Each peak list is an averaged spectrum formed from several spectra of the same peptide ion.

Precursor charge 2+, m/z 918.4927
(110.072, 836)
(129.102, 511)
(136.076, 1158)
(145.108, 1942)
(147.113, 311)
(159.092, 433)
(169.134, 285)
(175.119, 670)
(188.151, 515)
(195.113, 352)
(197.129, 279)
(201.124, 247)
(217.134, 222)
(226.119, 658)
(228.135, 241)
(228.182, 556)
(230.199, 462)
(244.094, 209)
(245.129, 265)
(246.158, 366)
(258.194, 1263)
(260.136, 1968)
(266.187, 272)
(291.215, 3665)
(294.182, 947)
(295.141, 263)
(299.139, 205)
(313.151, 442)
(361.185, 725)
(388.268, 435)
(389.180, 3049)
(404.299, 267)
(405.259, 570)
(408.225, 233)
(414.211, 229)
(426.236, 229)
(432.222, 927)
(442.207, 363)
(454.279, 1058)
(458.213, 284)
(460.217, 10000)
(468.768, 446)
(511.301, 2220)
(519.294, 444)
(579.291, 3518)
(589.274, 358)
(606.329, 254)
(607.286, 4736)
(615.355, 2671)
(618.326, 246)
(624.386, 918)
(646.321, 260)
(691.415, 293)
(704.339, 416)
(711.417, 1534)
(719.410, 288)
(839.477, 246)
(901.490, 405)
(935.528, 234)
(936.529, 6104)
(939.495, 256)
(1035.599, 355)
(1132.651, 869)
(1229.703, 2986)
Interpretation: (itraq4)-DEAFPPVPQSLGYK(itraq4)
How sure: almost certain, 99%
Mods: an iTRAQ 4-plex tag on the N-terminus and an iTRAQ 4-plex tag on K14
Calculated monoisotopic mass: 1834.9709 Da
Residues whose order the peaks leave open: none
Annotation:
(110.072, 836) ?
(129.102, 511) ?
(136.076, 1158) Imm-Y
(145.108, 1942) tag ion
(147.113, 311) ?
(159.092, 433) ?
(169.134, 285) PV-CO internal
(175.119, 670) ?
(188.151, 515) ?
(195.113, 352) PP internal
(197.129, 279) PV internal
(201.124, 247) SL internal
(217.134, 222) FP-CO internal
(226.119, 658) PQ internal
(228.135, 241) ?
(228.182, 556) ?
(230.199, 462) ?
(244.094, 209) ?
(245.129, 265) FP internal
(246.158, 366) ?
(258.194, 1263) ?
(260.136, 1968) b1
(266.187, 272) ?
(291.215, 3665) y1
(294.182, 947) PPV internal
(295.141, 263) PQS-H2O internal
(299.139, 205) ?
(313.151, 442) PQS internal
(361.185, 725) a2
(388.268, 435) ?
(389.180, 3049) b2
(404.299, 267) ?
(405.259, 570) ?
(408.225, 233) ?
(414.211, 229) ?
(426.236, 229) PQSL internal
(432.222, 927) a3
(442.207, 363) b3-H2O
(454.279, 1058) y2
(458.213, 284) ?
(460.217, 10000) b3
(468.768, 446) y7 2+
(511.301, 2220) y3
(519.294, 444) PPVPQ internal
(579.291, 3518) a4
(589.274, 358) b4-H2O
(606.329, 254) PPVPQS internal
(607.286, 4736) b4
(615.355, 2671) y10 2+
(618.326, 246) ?
(624.386, 918) y4
(646.321, 260) PQSLGY internal
(691.415, 293) ?
(704.339, 416) b5
(711.417, 1534) y5
(719.410, 288) ?
(839.477, 246) y6
(901.490, 405) ?
(935.528, 234) ?
(936.529, 6104) y7
(939.495, 256) ?
(1035.599, 355) y8
(1132.651, 869) y9
(1229.703, 2986) y10

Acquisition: Sample from Plasmodium falciparum. Note that fragmentation was by HCD.